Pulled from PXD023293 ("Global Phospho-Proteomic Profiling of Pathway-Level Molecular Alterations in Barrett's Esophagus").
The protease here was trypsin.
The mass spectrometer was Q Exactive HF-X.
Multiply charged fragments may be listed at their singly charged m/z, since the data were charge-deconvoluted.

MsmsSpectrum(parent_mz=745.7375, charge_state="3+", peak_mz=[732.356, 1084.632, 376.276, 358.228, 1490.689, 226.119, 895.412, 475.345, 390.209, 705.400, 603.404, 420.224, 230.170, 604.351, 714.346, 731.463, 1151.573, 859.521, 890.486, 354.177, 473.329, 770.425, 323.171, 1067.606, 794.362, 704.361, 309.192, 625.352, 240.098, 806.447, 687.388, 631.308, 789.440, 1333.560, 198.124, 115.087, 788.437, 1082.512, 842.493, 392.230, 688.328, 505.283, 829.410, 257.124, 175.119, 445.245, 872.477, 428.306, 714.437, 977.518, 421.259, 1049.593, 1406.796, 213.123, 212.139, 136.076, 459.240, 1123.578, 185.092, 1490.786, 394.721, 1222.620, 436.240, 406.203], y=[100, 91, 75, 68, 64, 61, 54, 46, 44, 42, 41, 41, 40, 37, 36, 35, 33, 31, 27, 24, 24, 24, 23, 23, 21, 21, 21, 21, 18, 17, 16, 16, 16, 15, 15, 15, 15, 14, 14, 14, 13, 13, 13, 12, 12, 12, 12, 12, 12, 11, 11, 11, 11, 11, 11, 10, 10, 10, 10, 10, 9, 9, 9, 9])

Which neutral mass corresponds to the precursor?
By the relation M = (m/z − 1.00728) × 3, M is 2234.191 Da.

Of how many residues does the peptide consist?
15 residues in total.

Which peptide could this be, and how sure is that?
- [TMT6plex]-QP[Oxidation]C[Carbamidomethyl]TPPPQPQQQQVK[TMT6plex], 0.90

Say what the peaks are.
ion	m/z
y1	376.276
y2	475.345
y3	603.404
y4	731.463
y5	859.521
y7	1084.632
y10	1406.796
b1	358.228
b3	631.308
b4	732.356
b5	829.410
b8	1151.573
y4-NH3	714.437
y5-NH3	842.493
y7-NH3	1067.606
b4-H2O	714.346
a4	704.361
a8	1123.578
int PPQ	323.171
int QPQ	354.177
int PPPQ	420.224
intact tag	230.170

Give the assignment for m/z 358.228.
The peak at m/z 358.228 belongs to b1, i.e. the first residue (Q), charge 1+.

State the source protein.
Cornifin-A (SPRR1A, P35321), residues 8 to 22.